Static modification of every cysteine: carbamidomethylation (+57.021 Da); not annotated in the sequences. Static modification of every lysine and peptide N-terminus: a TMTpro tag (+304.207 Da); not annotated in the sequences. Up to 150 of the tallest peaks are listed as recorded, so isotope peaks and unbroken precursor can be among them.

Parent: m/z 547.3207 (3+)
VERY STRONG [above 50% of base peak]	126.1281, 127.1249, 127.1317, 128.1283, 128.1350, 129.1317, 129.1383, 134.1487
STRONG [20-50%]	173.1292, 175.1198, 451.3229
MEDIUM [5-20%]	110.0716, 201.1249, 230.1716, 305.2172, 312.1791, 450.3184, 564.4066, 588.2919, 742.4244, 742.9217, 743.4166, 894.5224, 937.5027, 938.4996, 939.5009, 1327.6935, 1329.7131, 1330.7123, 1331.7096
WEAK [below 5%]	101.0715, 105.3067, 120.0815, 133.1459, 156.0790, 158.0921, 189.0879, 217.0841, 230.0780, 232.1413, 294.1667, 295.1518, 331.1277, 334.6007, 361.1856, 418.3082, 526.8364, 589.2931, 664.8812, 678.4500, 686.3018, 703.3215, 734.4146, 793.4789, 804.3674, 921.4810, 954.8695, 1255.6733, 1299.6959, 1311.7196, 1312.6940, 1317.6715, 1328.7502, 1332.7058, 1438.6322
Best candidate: KVTDFEHR, firm, 99%
Molecular formula: C61[13C]14H120N16[15N]4O20 | Calculated mass: 1638.9339 Da | Precursor error: +3.9 ppm | Backbone bonds with an ion: 5 of 7 | Protein's organism: Mus musculus | Observed mass: 1638.940 Da | Order not shown by the fragments: K1-V2, F5-E6
Marked peaks:
ion	m/z
H immonium	110.0716
F immonium	120.0815
reporter	126.1281
reporter	127.1249
reporter	127.1317
reporter	128.1283
reporter	128.1350
reporter	129.1317
reporter	129.1383
reporter	133.1459
reporter	134.1487
y1-NH3	158.0921
y1	175.1198
y2-H2O	294.1667
y2-NH3	295.1518
tag ion	305.2172
y2	312.1791
b4(2+)	526.8364
y4	588.2919
y4 13C	589.2931
y5	703.3215
y6	804.3674

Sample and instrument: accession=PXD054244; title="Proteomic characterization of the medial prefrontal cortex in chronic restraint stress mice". Derived from Mus musculus. Recorded for this sample: material: medial prefrontal cortex. Proteins were digested with trypsin. What were the spectra measured on? Orbitrap Fusion Lumos.